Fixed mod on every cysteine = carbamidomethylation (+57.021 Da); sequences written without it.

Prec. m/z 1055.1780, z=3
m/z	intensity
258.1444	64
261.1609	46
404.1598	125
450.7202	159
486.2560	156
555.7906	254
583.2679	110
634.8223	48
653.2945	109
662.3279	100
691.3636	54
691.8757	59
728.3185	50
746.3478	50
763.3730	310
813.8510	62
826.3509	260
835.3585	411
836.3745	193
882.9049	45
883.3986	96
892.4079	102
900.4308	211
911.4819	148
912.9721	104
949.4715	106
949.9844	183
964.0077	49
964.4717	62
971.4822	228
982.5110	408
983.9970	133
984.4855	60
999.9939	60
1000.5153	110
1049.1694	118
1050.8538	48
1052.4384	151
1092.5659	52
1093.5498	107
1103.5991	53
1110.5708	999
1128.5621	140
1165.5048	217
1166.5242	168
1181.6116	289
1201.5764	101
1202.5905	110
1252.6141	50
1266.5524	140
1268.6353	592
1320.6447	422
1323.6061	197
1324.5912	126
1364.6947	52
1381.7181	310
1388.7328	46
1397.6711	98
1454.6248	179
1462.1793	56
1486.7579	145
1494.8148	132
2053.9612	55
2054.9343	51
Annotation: [(258.1444, "y2-NH3+"), (404.1598, "internal-TGMN"), (450.7202, "y7++"), (486.2560, "b4+"), (555.7906, "y9++"), (583.2679, "b9++"), (634.8223, "y11++"), (653.2945, "b11-H2O++"), (662.3279, "y5+"), (691.3636, "y12++"), (746.3478, "b6-NH3+"), (763.3730, "b6+"), (826.3509, "b14-H2O++"), (835.3585, "b14++"), (882.9049, "b15-H2O++"), (883.3986, "y7-NH3+"), (900.4308, "y7+"), (949.4715, "y17++"), (999.9939, "y18++"), (1049.1694, "p-H2O+++"), (1052.4384, "b8+"), (1092.5659, "y9-H2O+"), (1093.5498, "y9-NH3+"), (1110.5708, "y9+"), (1165.5048, "b9+"), (1181.6116, "y10+"), (1266.5524, "b10+"), (1268.6353, "y11+"), (1323.6061, "b11+"), (1364.6947, "y12-NH3+"), (1381.7181, "y12+"), (1454.6248, "b12+"), (1494.8148, "y13+"), (2053.9612, "b18+")]
Match: KLEDNYCEITGMNTLLSAPIHTQMQQK (99%)
Mods: only the fixed ones
Molecular formula: C134H219N37O45S3
Theoretical neutral mass: 3162.5148 Da
Mass error: -0.8 ppm
Measured neutral mass: 3162.512 Da
Order taken from the database: K1-D4, N5-Y6, C7-E8, N13-T14, P19-I20, H21-T22, Q23-K27

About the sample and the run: The analysed material came from Homo sapiens. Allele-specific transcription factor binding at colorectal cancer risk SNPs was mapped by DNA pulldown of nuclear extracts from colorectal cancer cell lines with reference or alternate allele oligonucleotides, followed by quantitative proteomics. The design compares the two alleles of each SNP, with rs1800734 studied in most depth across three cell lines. Recorded for this sample: strain: LoVo. The protein sample was treated with trypsin for digestion. Peptide fragmentation: HCD.